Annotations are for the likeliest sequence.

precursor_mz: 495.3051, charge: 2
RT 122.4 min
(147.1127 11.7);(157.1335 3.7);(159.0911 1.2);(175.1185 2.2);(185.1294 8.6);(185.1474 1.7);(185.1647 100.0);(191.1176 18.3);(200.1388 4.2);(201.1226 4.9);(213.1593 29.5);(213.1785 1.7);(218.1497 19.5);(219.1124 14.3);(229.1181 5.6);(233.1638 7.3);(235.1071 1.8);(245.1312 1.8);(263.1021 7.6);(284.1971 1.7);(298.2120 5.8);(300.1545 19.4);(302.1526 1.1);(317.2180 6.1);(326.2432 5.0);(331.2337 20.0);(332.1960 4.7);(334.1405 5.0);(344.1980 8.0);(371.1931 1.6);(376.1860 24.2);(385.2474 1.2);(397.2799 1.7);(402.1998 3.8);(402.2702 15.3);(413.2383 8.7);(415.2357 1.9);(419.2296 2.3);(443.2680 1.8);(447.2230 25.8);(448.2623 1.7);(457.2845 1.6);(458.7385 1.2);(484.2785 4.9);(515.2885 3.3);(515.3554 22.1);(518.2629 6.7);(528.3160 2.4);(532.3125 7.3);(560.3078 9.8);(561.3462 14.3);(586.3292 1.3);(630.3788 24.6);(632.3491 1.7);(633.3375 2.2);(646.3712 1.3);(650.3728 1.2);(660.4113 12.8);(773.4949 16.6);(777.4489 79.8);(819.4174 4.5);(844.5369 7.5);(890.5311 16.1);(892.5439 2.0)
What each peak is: 147.1127 = y1, 218.1497 = y2, 331.2337 = y3, 402.2702 = y4, 515.3554 = y5, 630.3788 = y6, 777.4489 = y7, 890.5311 = y8, 213.1593 = b2, 200.1388 = y2-H2O, 201.1226 = y2-NH3, 385.2474 = y4-NH3, 185.1647 = a2, 157.1335 = internal LA-CO, 185.1294 = internal LA, 229.1181 = internal DL, 235.1071 = internal FD-CO, 263.1021 = internal FD, 298.2120 = internal LAL, 300.1545 = internal DLA, 376.1860 = internal LFD, 413.2383 = internal DLAL, 447.2230 = internal FDLA
Candidate: VLFDLALAK (prob. 99%)
Mods: none
Elemental formula: C48H80N10O12
Calculated monoisotopic mass: 988.5957 Da
Mass error: -0.1 ppm
Share of listed intensity explained: 70%
Backbone bonds with an ion: 8 of 8
From protein: Cation tolerance protein CutA (B9G79_10525, A0A1Z3N920)
Protein positions: 350-358
Species: Bdellovibrio bacteriovorus

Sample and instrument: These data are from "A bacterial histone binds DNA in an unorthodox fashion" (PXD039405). Sample conditions: organism: Bdellovibrio bacteriovorus; material: cells; extract: whole cell extract; method: Q Exactive, HCD, 120 min gradient. The peptides result from digestion with trypsin. Fragmentation type: HCD.